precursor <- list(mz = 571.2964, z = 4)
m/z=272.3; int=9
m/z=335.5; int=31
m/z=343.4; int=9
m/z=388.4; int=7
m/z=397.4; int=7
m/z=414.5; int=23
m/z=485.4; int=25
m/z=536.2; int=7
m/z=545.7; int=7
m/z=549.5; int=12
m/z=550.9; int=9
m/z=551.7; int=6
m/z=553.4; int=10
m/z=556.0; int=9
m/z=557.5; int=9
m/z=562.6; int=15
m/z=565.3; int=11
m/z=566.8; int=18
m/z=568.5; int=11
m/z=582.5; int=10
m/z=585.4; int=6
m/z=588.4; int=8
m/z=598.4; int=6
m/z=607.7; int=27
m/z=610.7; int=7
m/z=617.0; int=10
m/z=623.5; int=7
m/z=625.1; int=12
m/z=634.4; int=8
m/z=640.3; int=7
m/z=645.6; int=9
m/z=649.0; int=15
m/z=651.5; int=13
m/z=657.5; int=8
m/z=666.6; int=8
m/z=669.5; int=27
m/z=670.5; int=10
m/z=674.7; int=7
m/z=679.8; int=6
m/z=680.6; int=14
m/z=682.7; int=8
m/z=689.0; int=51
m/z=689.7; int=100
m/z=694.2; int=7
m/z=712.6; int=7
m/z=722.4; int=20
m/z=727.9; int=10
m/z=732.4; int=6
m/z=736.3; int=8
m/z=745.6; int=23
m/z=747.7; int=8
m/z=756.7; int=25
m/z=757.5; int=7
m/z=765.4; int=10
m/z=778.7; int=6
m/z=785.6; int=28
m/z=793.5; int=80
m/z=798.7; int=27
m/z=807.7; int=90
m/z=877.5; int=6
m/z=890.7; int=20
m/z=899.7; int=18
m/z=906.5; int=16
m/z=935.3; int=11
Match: SYRGSGGGALYLRSSTPSAAAPR, probability 0.99
Modifications: none
Formula: C97H156N32O32
Calculated monoisotopic mass: 2281.1563 Da
Precursor error: +0.1 ppm
Protein: Peripherin isoform X1 (PRPH, A0ABM5FNU1)
Organism: Pogona vitticeps
Order not fixed by the main ion series: S1-G8, R13-T16, P17-S18, P22-R23
What each peak is: 272.3: y(2)+, 335.5: y(7)++, 343.4: y(3)+, 414.5: y(4)+, 485.4: y(5)+, 550.9: y(11)++, 598.4: y(12)-H2O++, 607.7: y(12)++, 651.5: y(7)-H2O+, 669.5: y(7)+, 670.5: y(7)+ iso1, 689.0: y(13)++, 722.4: b(8)+, 745.6: y(14)++, 765.4: a(9)+, 793.5: b(9)+, 798.7: b(16)-H2O++, 807.7: b(16)++, 890.7: b(18)-H2O++, 899.7: b(18)++, 906.5: b(10)+, 935.3: b(19)++

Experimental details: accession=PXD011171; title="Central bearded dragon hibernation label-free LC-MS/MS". The sample material stems from Pogona vitticeps. Proteolytic enzyme: trypsin. Acquisition was done on Orbitrap Fusion Lumos. Low-resolution MS/MS; allow 0.5 m/z on fragment masses.